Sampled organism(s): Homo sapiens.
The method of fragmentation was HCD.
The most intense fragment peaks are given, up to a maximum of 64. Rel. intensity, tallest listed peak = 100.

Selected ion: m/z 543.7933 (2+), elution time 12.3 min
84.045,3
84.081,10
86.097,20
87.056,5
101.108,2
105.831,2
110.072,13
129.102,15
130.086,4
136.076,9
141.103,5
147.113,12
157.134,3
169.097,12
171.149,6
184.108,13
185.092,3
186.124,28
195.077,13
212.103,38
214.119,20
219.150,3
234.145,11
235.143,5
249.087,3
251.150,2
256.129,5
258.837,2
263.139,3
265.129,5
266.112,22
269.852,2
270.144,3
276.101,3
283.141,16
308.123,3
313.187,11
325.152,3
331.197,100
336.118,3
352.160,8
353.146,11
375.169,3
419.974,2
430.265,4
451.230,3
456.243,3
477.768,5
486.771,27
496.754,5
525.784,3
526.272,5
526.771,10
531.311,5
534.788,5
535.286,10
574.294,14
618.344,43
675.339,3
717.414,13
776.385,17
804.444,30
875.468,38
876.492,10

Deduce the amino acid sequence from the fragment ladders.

The precursor, m/z 543.7933 with charge state 2+, has neutral mass 1085.572 Da.

From a start of water plus a proton (19.018), the y ions read from the C-terminal end:
y1 147.113: +128.095 = K
y2 234.145: +87.032 = S
y3 331.197: +97.052 = P
y4 430.265: +99.068 = V
y5 531.311: +101.046 = T
y6 618.344: +87.033 = S
y7 717.414: +99.070 = V
y8 804.444: +87.030 = S
Between the last y ion and the whole peptide (MH+): 282.14 = an unassigned stretch

b ladder (N-terminus first), start = proton (1.007):
b2 212.103: +211.096 = tentatively N + P, order unknown
b3 283.141: +71.038 = A

Result: [gap 211.096]ASVSTVPSK, incomplete where a mass is shown.

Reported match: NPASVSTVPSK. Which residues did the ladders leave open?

The gap of 211.096 is NP, calculated 211.096.
Its calculated mass is 1085.572 Da, and the precursor gives 1085.572.

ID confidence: almost certain, 99%
Matched peaks: 147.113: y1 +K, 234.145: y2 +S, 331.197: y3 +P, 430.265: y4 +V, 531.311: y5 +T, 618.344: y6 +S, 717.414: y7 +V, 804.444: y8 +S, 486.771: y10 2+ +PA, 212.103: b2 +NP, 283.141: b3 +A, 129.102: y1-H2O, 130.086: y1-NH3, 313.187: y3-H2O, 477.768: y10-H2O 2+, 195.077: b2-NH3, 265.129: b3-H2O, 266.112: b3-NH3, 352.160: b4-H2O, 353.146: b4-NH3, 451.230: b5-H2O, 87.056: a1, 184.108: a2, 534.788: prec-H2O 2+, 141.103: int PA-CO, 169.097: int PA, 185.092: int PS, 256.129: int PAS, 84.081: Imm-K-NH3, 101.108: Imm-K